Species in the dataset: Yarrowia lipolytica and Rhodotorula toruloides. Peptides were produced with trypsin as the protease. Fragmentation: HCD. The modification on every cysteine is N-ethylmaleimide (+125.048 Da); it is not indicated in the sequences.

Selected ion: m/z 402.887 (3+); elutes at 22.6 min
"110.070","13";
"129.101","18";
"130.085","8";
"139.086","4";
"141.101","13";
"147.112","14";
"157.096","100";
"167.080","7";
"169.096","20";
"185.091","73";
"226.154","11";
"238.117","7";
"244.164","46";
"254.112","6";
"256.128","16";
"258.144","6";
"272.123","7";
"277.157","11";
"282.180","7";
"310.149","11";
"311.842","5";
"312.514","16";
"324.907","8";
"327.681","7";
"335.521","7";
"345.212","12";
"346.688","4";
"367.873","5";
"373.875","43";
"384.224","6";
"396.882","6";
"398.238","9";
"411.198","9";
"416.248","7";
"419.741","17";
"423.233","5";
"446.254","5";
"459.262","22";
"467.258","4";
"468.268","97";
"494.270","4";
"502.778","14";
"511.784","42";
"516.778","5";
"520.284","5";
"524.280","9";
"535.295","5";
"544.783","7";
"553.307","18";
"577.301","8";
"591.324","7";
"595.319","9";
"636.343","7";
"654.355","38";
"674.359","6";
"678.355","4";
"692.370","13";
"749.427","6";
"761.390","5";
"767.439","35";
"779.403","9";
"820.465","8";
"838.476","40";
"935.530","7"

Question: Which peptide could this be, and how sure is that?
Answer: SPSPALTHATPK
Posterior probability: 99%
Runners-up: none found

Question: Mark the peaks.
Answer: 110.070: Imm-H, 129.101: y1-H2O+, 130.085: y1-NH3+, 141.101: int PA-CO, 147.112: y1+, 157.096: a2+, 167.080: b2-H2O+, 169.096: int PA, 185.091: b2+, 226.154: y2-H2O+, 238.117: int SPA-H2O, 244.164: y2+, 254.112: b3-H2O+, 256.128: int SPA, 272.123: b3+, 277.157: y5++, 282.180: int PAL, 310.149: int THA, 312.514: y9+++, 327.681: y6++, 345.212: y3+, 373.875: y11+++, 384.224: y7++, 396.882: prec-H2O+++, 398.238: y4-H2O+, 411.198: int THAT, 416.248: y4+, 419.741: y8++, 423.233: int ALTH, 459.262: y9-H2O++, 468.268: y9++, 502.778: y10-H2O++, 511.784: y10++, 520.284: int PALTH, 591.324: int PALTHA, 749.427: y7-H2O+, 767.439: y7+, 820.465: y8-H2O+, 838.476: y8+, 935.530: y9+